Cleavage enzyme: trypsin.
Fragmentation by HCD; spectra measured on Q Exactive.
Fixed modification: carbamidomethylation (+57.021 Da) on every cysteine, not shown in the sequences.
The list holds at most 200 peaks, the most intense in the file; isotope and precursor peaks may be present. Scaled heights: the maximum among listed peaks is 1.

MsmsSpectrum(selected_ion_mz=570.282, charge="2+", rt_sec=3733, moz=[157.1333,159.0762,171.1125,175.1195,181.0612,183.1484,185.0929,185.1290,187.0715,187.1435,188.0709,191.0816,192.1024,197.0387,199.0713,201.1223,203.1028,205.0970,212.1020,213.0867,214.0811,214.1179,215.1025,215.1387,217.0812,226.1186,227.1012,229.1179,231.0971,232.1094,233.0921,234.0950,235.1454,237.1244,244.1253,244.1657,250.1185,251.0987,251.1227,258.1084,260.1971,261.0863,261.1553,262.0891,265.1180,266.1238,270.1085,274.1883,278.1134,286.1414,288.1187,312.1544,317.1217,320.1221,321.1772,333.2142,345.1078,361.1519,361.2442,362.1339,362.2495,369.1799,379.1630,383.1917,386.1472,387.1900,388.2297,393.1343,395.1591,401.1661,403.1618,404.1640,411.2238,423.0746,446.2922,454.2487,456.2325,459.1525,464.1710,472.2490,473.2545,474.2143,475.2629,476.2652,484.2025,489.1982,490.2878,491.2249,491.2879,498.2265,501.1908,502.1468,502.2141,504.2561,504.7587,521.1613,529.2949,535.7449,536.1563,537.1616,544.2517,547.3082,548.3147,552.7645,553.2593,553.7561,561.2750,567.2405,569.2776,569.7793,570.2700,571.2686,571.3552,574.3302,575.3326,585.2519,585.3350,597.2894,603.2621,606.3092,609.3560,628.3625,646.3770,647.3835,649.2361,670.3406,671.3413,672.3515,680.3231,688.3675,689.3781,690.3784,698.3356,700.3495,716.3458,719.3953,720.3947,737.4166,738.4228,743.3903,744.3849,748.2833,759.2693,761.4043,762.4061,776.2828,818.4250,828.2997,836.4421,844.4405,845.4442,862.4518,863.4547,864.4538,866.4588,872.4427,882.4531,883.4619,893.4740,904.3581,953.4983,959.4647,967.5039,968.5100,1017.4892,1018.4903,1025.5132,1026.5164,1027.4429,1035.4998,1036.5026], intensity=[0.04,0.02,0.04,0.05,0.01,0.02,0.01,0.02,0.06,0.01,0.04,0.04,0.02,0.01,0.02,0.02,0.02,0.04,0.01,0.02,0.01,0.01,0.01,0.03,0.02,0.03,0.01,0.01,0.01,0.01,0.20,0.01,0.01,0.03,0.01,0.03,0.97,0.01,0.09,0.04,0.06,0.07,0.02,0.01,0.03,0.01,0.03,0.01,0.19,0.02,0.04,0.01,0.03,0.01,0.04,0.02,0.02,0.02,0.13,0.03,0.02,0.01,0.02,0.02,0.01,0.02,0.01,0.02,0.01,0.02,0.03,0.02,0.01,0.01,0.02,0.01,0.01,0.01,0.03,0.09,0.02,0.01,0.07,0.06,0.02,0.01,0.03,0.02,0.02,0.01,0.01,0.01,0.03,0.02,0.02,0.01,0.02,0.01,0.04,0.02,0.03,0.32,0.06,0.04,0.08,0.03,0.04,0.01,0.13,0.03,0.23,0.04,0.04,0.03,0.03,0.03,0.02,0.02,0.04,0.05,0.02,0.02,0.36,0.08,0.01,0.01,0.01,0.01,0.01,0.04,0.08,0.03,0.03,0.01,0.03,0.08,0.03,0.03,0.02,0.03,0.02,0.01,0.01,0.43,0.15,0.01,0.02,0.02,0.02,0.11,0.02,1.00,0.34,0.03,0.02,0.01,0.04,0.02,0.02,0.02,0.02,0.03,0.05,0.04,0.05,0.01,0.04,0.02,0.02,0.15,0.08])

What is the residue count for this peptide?
It has 10 residues.

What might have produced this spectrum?
* NYTDVGETLK, very strong, 99%

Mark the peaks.
y(8) (862.4518), a(2) (250.1185), y(7) (761.4043), y(6) (646.3770), y(8) isotope (863.4547), y(5) (547.3082), b(2) (278.1134), y(7) isotope (762.4061), y(3) (361.2442), y(8)-H2O (844.4405), a(2) isotope (251.1227), y(6) isotope (647.3835), b(2)-NH3 (261.0863), int. GE (187.0715), y(2) (260.1971), y(5) isotope (548.3147), int. GET (288.1187), y(9) (1025.5132), precursor-H2O²⁺ (561.2750), y(8) 2nd isotope (864.4538), y(7)-H2O (743.3903), int. YT (265.1180), b(3)-NH3 (362.1339), int. YT-CO (237.1244), y(4) (490.2878), int. GET-H2O (270.1085), int. TL (215.1387), b(3)-H2O (361.1519), b(3) (379.1630), int. DVGE (401.1661), int. GE-CO (159.0762), y(9)-H2O²⁺ (504.2561), int. VGE (286.1414), int. TD-H2O (199.0713), y(9)-H2O²⁺ isotope (504.7587), int. TD (217.0812), y(6)-H2O (628.3625), int. ET-CO (203.1028), y(5)-H2O (529.2949), y(8)-H2O isotope (845.4442), int. ET-H2O (213.0867), y(3) isotope (362.2495), y(9) isotope (1026.5164), int. VGET (387.1900), int. ET (231.0971), b(2)-NH3 isotope (262.0891), int. DV (215.1025), int. TL-CO (187.1435), int. YT isotope (266.1238)

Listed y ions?
y2, y3, y4, y5, y6, y7, y8 and y9.

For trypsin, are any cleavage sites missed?
None.